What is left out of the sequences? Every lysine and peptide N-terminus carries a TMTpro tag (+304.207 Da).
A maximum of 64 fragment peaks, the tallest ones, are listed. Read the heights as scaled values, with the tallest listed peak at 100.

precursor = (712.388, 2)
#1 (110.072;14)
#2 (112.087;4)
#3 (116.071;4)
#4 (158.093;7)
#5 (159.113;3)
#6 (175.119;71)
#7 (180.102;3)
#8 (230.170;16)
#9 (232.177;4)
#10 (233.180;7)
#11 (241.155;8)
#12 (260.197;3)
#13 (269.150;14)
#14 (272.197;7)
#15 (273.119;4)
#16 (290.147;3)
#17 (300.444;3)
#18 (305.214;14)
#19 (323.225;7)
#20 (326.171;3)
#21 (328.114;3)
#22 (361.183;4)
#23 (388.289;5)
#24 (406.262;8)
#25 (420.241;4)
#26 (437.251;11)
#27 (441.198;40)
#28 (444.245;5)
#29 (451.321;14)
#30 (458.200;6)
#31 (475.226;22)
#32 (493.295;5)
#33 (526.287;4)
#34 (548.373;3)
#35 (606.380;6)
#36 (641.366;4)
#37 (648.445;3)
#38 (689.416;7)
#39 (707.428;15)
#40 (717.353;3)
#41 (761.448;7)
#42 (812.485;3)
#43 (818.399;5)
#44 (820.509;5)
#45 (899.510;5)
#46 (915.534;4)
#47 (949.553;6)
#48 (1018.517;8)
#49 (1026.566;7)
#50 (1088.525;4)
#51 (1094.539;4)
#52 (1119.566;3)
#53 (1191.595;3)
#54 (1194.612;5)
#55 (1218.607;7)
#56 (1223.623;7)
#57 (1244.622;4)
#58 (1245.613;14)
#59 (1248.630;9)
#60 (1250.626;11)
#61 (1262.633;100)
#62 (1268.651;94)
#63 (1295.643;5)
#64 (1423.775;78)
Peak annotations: 112.087 is imm R-NH3, 158.093 is y1-NH3, 175.119 is y1, 273.119 is y2-NH3, 290.147 is y2, 305.214 is intact tag, 361.183 is y3, 406.262 is b1, 458.200 is y4-NH3, 475.226 is y4, 493.295 is b2, 606.380 is b3, 689.416 is b4-H2O, 707.428 is b4, 717.353 is y6, 818.399 is y7, 820.509 is b5, 949.553 is b6, 1018.517 is y9, 1423.775 is precursor
Interpretation: TSLTIENAN(+0.98)R, 99%
Modifications: deamidation on N9
Formula: C53[13C]7H103N15[15N]2O22
Protein match: Titin (TTN, Q8WZ42)
Protein's organism: Homo sapiens
Order not fixed by the main ion series: none

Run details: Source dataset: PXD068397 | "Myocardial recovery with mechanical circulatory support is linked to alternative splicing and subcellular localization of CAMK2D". The sample derives from Homo sapiens. Heart tissue reduced/alkylated (TCEP, chloroacetamide), SP3 Lys-C/trypsin digestion, TiO2 then Fe-NTA phosphopeptide enrichment, TMTpro labelling, high-pH reversed-phase fractionation into 12 fractions, nanoLC C18 on Q Exactive HF-X, DDA top15 HCD. The proteins had been digested by trypsin. The data come from Q Exactive HF-X. The peak lists were processed by MaxQuant, which moves fragments of known charge to their 1+ m/z.